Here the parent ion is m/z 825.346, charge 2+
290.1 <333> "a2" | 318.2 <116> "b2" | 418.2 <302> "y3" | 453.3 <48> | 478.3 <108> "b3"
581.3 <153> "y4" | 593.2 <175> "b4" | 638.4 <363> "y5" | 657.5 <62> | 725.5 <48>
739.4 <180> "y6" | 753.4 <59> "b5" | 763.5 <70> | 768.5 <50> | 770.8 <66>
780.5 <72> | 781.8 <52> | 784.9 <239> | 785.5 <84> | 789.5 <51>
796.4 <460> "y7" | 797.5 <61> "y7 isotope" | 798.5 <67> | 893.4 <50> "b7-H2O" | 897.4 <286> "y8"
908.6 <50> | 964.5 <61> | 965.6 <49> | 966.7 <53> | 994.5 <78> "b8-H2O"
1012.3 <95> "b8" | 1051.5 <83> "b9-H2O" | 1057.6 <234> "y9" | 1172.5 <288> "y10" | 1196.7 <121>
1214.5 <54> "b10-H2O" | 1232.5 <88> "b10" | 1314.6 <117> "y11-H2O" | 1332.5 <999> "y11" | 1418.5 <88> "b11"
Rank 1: (+57.02)-FIC(+57.02)DC(+57.02)TGTGYWGR (prob. 0.70)
Neutral mass: 1648.677 Da

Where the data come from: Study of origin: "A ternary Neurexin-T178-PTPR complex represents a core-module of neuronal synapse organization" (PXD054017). The study covers Mus musculus and Rattus norvegicus. Sample details: material: brain membrane fraction; treatment: affinity purification with anti-NRX1-3; method: Orbitrap Elite, CID top10. Digested with trypsin. Fragments were measured at unit resolution, so match them within 0.5 m/z.